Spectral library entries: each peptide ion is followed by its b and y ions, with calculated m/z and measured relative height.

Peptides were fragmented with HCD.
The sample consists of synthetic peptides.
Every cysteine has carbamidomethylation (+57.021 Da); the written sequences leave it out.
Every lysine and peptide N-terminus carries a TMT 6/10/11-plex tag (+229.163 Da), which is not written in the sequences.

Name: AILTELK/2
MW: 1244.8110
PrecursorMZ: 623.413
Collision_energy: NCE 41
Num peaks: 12
301.207 999 b1
376.276 480 y1
414.291 619 b2
489.360 270 y2
527.375 270 b3
618.402 120 y3
628.423 150 b4
719.450 190 y4
757.466 200 b5
832.534 140 y5
870.550 60 b6
945.618 70 y6

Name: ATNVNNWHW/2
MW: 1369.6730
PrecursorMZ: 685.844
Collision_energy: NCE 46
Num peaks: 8
205.097 40 y1
301.207 260 b1
342.156 120 y2
402.255 280 b2
516.298 999 b3
615.366 420 b4
729.409 470 b5
843.452 260 b6

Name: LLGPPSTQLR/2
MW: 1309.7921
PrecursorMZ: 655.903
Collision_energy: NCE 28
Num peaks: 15
175.119 380 y1
288.203 30 y2
343.254 999 b1
399.727 30 y7(2+)
416.262 20 y3
456.338 679 b2
513.360 500 b3
517.309 10 y4
794.497 40 b6
798.447 230 y7
855.468 340 y8
895.545 40 b7
968.552 300 y9
1023.604 70 b8
1136.688 60 b9

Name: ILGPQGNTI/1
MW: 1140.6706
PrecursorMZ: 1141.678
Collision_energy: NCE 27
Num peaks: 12
343.254 500 b1
456.338 999 b2
513.360 569 b3
532.273 10 y5
610.413 40 b4
629.325 509 y6
686.347 539 y7
738.471 460 b5
795.493 250 b6
799.431 629 y8
909.536 500 b7
1010.583 420 b8

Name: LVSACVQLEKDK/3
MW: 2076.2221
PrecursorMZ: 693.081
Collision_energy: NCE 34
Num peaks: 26
343.254 699 b1
376.276 999 y1
424.784 420 y3(2+)
442.323 490 b2
489.305 160 y4(2+)
491.303 240 y2
529.355 210 b3
545.847 190 y5(2+)
600.392 260 b4
609.877 190 y6(2+)
659.411 110 y7(2+)
739.426 170 y8(2+)
760.422 300 b5
774.945 210 y9(2+)
793.971 130 b10(2+)
818.461 579 y10(2+)
848.561 160 y3
851.484 659 b11(2+)
859.491 210 b6
867.995 699 y11(2+)
977.603 170 y4
987.549 150 b7
1090.687 90 y5
1100.634 40 b8
1218.746 40 y6
1229.676 80 b9

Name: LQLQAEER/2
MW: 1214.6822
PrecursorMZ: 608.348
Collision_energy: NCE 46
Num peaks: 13
175.119 999 y1
304.162 629 y2
343.254 529 b1
433.204 40 y3
471.313 819 b2
504.241 70 y4
584.397 270 b3
632.300 40 y5
712.456 230 b4
745.384 60 y6
783.493 70 b5
873.442 60 y7
912.535 30 b6